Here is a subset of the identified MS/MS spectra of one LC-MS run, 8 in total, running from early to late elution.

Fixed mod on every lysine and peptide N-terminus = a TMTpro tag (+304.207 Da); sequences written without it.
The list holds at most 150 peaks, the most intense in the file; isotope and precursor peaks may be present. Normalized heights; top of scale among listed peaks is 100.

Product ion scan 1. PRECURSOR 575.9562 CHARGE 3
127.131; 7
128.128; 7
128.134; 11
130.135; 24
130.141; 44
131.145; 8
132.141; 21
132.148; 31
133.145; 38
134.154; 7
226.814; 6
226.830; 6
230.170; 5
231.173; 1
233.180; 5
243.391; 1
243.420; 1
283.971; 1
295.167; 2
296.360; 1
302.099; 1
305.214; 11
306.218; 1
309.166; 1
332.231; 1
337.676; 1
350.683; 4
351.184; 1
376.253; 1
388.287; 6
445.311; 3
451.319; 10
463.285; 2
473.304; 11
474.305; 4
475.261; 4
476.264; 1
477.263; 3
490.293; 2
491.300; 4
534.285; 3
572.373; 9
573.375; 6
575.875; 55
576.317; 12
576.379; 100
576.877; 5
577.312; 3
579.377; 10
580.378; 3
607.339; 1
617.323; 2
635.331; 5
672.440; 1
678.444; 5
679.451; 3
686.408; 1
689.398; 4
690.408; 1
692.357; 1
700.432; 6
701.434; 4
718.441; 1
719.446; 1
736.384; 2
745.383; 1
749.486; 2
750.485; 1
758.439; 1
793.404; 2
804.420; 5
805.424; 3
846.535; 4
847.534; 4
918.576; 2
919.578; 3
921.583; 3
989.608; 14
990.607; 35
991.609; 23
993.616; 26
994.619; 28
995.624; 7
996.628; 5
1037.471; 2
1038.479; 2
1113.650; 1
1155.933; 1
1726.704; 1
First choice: GDGTTGEDITSNVR
Match confidence: 90%
Modifications: only the fixed ones
Monoisotopic mass: 1724.8502 Da
Precursor error: -2.0 ppm
Matched peaks: reporter (130.141) | reporter (133.145) | reporter (132.148) | reporter (130.135) | reporter (132.141) | cleaved tag (305.214) | reporter (128.134) | reporter (131.145) | reporter (134.154) | reporter (127.131) | reporter (128.128) | b4 (635.331) | y7 (804.420) | y6 (689.398) | y4 (475.261) | b3 (534.285) | y7+i (805.424) | b2 (477.263) | b4-18 (617.323) | b8 (1037.471) | b5 (736.384) | b8+i (1038.479) | b6 (793.404) | a4 (607.339) | y4+i (476.264) | cleaved tag+i (306.218)

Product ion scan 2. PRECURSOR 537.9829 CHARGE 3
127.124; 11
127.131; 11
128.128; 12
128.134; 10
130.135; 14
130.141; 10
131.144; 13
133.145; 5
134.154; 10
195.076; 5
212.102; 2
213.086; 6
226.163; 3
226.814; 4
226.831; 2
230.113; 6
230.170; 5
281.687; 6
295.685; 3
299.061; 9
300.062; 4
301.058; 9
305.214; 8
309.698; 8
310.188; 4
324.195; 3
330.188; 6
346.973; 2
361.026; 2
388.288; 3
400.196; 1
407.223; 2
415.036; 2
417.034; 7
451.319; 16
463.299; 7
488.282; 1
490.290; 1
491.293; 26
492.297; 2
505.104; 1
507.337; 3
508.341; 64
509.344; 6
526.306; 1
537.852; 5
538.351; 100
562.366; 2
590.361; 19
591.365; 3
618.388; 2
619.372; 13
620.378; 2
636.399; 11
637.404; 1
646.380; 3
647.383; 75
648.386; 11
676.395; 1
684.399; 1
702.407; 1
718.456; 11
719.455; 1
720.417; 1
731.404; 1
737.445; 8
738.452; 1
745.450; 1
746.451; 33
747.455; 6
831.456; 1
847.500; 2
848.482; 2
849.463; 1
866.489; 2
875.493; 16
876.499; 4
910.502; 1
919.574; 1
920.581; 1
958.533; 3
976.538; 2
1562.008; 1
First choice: WVGVETQGK
Match confidence: 99%
Modifications: only the fixed ones
Monoisotopic mass: 1610.9277 Da
Precursor error: -0.5 ppm
Matched peaks: b3 (647.383) | y2 (508.341) | b4 (746.451) | b1 (491.293) | b2 (590.361) | b5 (875.493) | y1 (451.319) | reporter (130.135) | reporter (131.144) | y3-17 (619.372) | reporter (128.128) | reporter (127.124) | y3 (636.399) | a4 (718.456) | b3+i (648.386) | reporter (127.131) | reporter (134.154) | reporter (128.134) | reporter (130.141) | cleaved tag (305.214) | y4 (737.445) | a1 (463.299) | y2+i (509.344) | b4+i (747.455) | internal TQ (230.113) | reporter (133.145) | b5+i (876.499) | y3-17^2 (310.188) | b6-18 (958.533) | y1^2 (226.163) | b2+i (591.365) | internal TQ-18 (212.102) | a2 (562.366) | y5-18 (848.482) | y3-18 (618.388) | a5 (847.500) | y3-17+i (620.378) | b1+i (492.297) | y5 (866.489) | b6 (976.538) | a4+i (719.455) | y4+i (738.452) | y3+i (637.404) | y4-17 (720.417) | y5-17 (849.463)

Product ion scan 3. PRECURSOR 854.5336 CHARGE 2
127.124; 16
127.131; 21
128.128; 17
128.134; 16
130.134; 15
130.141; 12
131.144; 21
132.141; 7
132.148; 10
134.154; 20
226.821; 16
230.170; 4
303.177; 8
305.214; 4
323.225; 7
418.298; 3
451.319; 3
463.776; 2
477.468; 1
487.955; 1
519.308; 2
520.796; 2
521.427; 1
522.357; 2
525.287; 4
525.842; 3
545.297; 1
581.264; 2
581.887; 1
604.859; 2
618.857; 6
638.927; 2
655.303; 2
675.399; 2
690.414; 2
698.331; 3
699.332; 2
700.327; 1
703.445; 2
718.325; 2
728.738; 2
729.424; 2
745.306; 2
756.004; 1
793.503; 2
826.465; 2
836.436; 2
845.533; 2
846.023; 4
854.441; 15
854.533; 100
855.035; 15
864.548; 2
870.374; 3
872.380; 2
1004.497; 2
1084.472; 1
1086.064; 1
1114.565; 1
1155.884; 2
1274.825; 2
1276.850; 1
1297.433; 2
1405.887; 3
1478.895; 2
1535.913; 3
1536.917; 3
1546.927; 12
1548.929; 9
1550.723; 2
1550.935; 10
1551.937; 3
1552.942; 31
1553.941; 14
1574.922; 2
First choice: EKLALLEQR
Match confidence: 90%
Modifications: only the fixed ones
Monoisotopic mass: 1707.0540 Da
Precursor error: -0.8 ppm
Matched peaks: parent^2 (854.533) | reporter (131.144) | reporter (127.131) | reporter (134.154) | reporter (128.128) | reporter (127.124) | reporter (128.134) | parent^2+i (855.035) | reporter (130.134) | reporter (130.141) | reporter (132.148) | y2 (303.177) | reporter (132.141) | parent-17^2 (846.023) | cleaved tag (305.214) | b7 (1405.887) | b4^2 (525.842) | b7^2 (703.445) | y6 (729.424) | parent-18^2 (845.533) | b6^2 (638.927) | b6 (1276.850) | y4 (545.297)

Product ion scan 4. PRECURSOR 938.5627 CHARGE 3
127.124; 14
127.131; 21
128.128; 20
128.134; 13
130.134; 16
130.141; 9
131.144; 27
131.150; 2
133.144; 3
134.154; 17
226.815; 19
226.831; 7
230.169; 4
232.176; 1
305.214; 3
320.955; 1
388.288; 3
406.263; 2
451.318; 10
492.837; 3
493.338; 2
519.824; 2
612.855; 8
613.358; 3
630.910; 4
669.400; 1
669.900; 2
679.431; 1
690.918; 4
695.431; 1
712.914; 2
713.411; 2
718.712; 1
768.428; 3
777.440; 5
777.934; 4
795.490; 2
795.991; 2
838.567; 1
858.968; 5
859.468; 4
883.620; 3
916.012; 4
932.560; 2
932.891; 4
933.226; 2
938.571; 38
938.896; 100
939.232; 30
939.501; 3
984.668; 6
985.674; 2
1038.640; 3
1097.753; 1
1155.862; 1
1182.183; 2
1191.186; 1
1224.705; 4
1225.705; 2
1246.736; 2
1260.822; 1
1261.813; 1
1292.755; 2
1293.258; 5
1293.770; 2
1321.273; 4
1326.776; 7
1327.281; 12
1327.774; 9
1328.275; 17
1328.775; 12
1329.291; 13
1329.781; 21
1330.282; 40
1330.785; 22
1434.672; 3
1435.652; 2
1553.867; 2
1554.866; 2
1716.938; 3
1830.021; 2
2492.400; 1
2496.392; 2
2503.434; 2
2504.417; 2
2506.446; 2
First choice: TKAEADISEYITKK
Match confidence: 99%
Modifications: only the fixed ones
Monoisotopic mass: 2812.6692 Da
Precursor error: -1.1 ppm
Matched peaks: reporter (131.144) | reporter (127.131) | reporter (128.128) | reporter (134.154) | reporter (130.134) | reporter (127.124) | reporter (128.134) | y1 (451.318) | reporter (130.141) | b6^2 (612.855) | y3 (984.668) | b9^2 (777.440) | b10^2 (858.968) | parent-17^3 (932.891) | b6 (1224.705) | b10^2+i (859.468) | y5^2 (630.910) | b9-18^2 (768.428) | reporter (133.144) | cleaved tag (305.214) | y3^2 (492.837) | b4 (1038.640) | b6^2+i (613.358) | b10 (1716.938) | y2 (883.620) | b4^2 (519.824) | reporter (131.150) | y8^2+i (795.991) | b7^2+i (669.900) | y3+i (985.674) | b9 (1553.867) | parent-18^3 (932.560) | b11 (1830.021) | b8^2 (712.914) | b8^2+i (713.411) | b9+i (1554.866) | y8^2 (795.490) | y3^2+i (493.338) | b13^2 (1182.183) | b6+i (1225.705) | parent-17^3+i (933.226) | b1 (406.263) | y5 (1260.822) | y4 (1097.753) | b7^2 (669.400) | b2 (838.567) | y6^2 (695.431)

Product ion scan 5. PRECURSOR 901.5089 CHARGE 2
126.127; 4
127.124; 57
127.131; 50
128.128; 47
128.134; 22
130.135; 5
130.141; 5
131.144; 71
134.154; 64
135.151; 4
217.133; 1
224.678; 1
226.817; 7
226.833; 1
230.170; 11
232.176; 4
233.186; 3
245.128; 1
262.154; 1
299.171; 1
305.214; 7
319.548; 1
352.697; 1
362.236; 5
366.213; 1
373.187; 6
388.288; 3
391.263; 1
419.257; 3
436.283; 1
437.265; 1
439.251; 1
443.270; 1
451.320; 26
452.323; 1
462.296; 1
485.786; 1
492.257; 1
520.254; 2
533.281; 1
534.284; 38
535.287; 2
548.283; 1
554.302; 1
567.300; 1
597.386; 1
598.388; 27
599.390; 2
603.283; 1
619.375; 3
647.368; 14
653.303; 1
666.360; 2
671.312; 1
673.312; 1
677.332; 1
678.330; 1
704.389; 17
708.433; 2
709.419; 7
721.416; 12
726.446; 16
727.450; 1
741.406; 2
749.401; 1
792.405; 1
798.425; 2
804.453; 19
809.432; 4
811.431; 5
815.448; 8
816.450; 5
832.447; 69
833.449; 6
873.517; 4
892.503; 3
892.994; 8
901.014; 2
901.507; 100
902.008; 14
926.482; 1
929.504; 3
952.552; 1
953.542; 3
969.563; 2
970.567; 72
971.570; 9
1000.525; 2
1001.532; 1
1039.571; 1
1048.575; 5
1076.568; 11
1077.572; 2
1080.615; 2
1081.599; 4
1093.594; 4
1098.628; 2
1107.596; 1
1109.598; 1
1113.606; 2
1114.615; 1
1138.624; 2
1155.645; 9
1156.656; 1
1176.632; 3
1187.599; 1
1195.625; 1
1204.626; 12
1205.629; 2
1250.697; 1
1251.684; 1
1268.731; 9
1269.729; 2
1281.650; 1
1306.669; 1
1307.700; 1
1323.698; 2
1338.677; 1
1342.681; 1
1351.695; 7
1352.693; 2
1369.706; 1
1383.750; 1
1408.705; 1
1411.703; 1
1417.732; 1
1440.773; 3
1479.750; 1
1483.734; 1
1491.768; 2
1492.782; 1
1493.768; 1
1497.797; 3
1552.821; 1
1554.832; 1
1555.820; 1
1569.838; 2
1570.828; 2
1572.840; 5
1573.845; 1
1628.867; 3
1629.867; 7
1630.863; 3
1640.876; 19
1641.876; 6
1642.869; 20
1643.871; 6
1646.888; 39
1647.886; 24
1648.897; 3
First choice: GGDLGQPFQFK
Match confidence: 99%
Modifications: only the fixed ones
Monoisotopic mass: 1801.0020 Da
Precursor error: +0.7 ppm
Matched peaks: parent^2 (901.507) | y5 (970.567) | reporter (131.144) | b6 (832.447) | reporter (134.154) | reporter (127.124) | reporter (127.131) | reporter (128.128) | b3 (534.284) | y2 (598.388) | y1 (451.320) | reporter (128.134) | a6 (804.453) | b5 (704.389) | y3 (726.446) | parent^2+i (902.008) | b4 (647.368) | b9 (1204.626) | b8 (1076.568) | y8 (1268.731) | y5+i (971.570) | y7 (1155.645) | parent-17^2 (892.994) | b10 (1351.695) | cleaved tag (305.214) | y3-17 (709.419) | internal QPF (373.187) | b6+i (833.449) | reporter (130.135) | reporter (130.141) | a8 (1048.575) | b1 (362.236) | reporter (126.127) | y6-17 (1081.599) | y4 (873.517) | reporter (135.151) | y5-17 (953.542) | parent-18^2 (892.503) | a9 (1176.632) | b7 (929.504) | b2 (419.257) | a4 (619.375) | y10 (1440.773) | b9+i (1205.629) | a10 (1323.698) | b3+i (535.287) | y6 (1098.628) | y2+i (599.390) | y7-17 (1138.624) | y8+i (1269.729) | b8+i (1077.572) | internal PFQF (520.254) | y3-18 (708.433) | b10+i (1352.693) | y1+i (452.323) | y3+i (727.450) | internal PF (245.128) | y7+i (1156.656) | internal PF-28 (217.133) | y9 (1383.750) | y5^2 (485.786) | b9-17 (1187.599) | internal LGQ (299.171) | a2 (391.263)

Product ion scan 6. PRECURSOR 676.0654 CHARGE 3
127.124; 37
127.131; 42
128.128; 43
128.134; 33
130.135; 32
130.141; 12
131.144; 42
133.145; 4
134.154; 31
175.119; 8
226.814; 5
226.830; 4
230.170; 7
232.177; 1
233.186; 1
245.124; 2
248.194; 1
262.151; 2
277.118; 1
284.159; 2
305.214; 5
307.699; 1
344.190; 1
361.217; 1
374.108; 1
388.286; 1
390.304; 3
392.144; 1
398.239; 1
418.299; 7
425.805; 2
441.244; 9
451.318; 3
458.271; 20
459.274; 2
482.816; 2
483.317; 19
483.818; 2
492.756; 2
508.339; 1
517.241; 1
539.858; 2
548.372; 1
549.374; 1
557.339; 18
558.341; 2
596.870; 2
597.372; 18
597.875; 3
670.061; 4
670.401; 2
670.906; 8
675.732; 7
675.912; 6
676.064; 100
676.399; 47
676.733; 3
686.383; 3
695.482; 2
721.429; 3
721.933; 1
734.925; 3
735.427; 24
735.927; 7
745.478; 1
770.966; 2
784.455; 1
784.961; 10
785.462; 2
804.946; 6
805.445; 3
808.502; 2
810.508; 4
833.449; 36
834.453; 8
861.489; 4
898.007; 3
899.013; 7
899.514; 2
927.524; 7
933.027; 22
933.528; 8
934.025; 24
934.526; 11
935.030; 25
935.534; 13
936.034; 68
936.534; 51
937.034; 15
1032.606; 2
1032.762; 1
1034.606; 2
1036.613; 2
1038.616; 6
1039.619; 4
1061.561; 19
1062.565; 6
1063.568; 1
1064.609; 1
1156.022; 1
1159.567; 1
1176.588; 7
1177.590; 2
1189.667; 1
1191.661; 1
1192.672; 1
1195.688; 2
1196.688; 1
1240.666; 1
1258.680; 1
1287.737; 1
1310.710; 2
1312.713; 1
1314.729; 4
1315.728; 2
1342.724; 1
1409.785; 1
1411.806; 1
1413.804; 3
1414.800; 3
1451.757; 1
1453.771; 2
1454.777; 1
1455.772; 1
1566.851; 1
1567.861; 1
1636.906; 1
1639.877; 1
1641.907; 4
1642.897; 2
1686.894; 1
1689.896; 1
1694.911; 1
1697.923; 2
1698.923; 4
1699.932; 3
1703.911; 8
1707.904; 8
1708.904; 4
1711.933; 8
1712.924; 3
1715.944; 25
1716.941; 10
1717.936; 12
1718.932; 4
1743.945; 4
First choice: LKDLDFEVPVSR
Match confidence: 99%
Modifications: only the fixed ones
Monoisotopic mass: 2025.1756 Da
Precursor error: -0.6 ppm
Matched peaks: parent^3 (676.064) | parent^3+i (676.399) | reporter (128.128) | reporter (131.144) | reporter (127.131) | reporter (127.124) | y7 (833.449) | reporter (128.134) | reporter (130.135) | reporter (134.154) | b7^2 (735.427) | y4 (458.271) | b3^2 (483.317) | y9 (1061.561) | y5 (557.339) | b5^2 (597.372) | reporter (130.141) | b8^2 (784.961) | y4-17 (441.244) | b6^2 (670.906) | y7+i (834.453) | y1 (175.119) | b7^2+i (735.927) | b1 (418.299) | y10 (1176.588) | y9+i (1062.565) | y11^2 (804.946) | cleaved tag (305.214) | reporter (133.145) | parent-18^3 (670.061) | y6 (686.383) | b5^2+i (597.875) | parent^3+2i (676.733) | y11^2+i (805.445) | a1 (390.304) | b3^2+i (483.818) | b2^2 (425.805) | b8^2+i (785.462) | y2-17 (245.124) | parent-18^3+i (670.401) | y4+i (459.274) | b4^2 (539.858) | y5+i (558.341) | y2 (262.151) | y10+i (1177.590) | internal PVS (284.159) | y3-17 (344.190) | y10-17 (1159.567) | y9+2i (1063.568) | internal FE (277.118) | internal DFE (392.144) | y3 (361.217)

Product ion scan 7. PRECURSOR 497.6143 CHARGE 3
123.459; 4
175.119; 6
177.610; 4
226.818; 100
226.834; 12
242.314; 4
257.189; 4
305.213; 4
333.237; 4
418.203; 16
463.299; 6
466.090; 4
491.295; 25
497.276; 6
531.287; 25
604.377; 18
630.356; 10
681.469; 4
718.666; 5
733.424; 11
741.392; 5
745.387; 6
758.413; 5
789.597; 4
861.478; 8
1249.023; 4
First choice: WLEQVLNER
Match confidence: 99%
Modifications: only the fixed ones
Monoisotopic mass: 1489.8214 Da
Precursor error: -0.2 ppm
Matched peaks: y4 (531.287) | b1 (491.295) | b2 (604.377) | y3 (418.203) | b3 (733.424) | y5 (630.356) | b4 (861.478) | a1 (463.299) | y1 (175.119) | y6 (758.413) | y6-17 (741.392) | cleaved tag (305.213)

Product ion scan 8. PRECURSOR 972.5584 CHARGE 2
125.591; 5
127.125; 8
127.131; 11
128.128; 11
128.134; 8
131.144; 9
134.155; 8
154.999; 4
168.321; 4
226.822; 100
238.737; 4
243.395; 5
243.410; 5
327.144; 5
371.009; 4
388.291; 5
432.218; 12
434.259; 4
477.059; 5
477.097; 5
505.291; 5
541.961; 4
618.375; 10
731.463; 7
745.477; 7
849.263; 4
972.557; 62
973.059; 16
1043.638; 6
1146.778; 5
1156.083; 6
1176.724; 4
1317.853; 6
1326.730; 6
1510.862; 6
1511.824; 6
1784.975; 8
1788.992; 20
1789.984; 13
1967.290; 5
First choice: EALIQAIILQDQER
Match confidence: 90%
Modifications: only the fixed ones
Monoisotopic mass: 1943.1012 Da
Precursor error: +0.5 ppm
Matched peaks: parent^2 (972.557) | parent^2+i (973.059) | y3 (432.218) | reporter (128.128) | reporter (127.131) | b3 (618.375) | reporter (131.144) | reporter (127.125) | reporter (134.155) | reporter (128.134) | b4 (731.463) | y13 (1510.862) | y11 (1326.730) | b7 (1043.638) | b2 (505.291) | b1 (434.259)

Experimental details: Proteolysis was carried out with trypsin. Data acquired on Orbitrap Fusion Lumos.